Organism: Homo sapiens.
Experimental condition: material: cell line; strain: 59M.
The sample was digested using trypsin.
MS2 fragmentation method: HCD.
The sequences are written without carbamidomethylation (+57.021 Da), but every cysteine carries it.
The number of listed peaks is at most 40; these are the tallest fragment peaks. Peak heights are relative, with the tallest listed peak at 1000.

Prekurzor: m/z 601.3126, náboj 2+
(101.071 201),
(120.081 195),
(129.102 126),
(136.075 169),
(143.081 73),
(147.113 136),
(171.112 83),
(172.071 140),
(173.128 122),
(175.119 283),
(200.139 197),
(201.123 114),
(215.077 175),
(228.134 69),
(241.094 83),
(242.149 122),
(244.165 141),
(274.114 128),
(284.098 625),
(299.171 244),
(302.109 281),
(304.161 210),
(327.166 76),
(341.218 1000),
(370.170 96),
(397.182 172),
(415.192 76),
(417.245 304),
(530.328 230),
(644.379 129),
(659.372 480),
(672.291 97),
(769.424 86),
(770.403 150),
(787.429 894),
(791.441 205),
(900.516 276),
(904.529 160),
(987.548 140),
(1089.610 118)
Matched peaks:
175.119 → y1 +R
304.161 → y2 +E
417.245 → y3 +L
530.328 → y4 +I
659.372 → y5 +E
787.429 → y6 +Q
900.516 → y7 +L
987.548 → y8 +S
215.077 → b2 +[+43.0058]-GN
302.109 → b3 +S
415.192 → b4 +L
672.291 → b6 +QE
769.424 → y6-H2O
770.403 → y6-NH3
284.098 → b3-H2O
397.182 → b4-H2O
274.114 → a3
173.128 → internal SL-CO
201.123 → internal SL
242.149 → internal LQ
101.071 → imm. Q
Likeliest peptide: [+43.0058]-GNSLQEILER (secure)
Formula: C49H84N16O19; Theoretical neutral mass: 1200.6099 Da; Mass error: +0.7 ppm; Intensity explained: 60%; Bonds covered: 8 of 9; Protein match: Vigilin (HDLBP, Q00341); Protein positions: 315-324
Probable second peptide in the scan: IGQLFFGVPPK (2+), giving y1 147.113, b2 171.112, y2 244.165, b3 299.171, y3 341.218, y6 644.379, y7 791.441, y8 904.529, y10 1089.610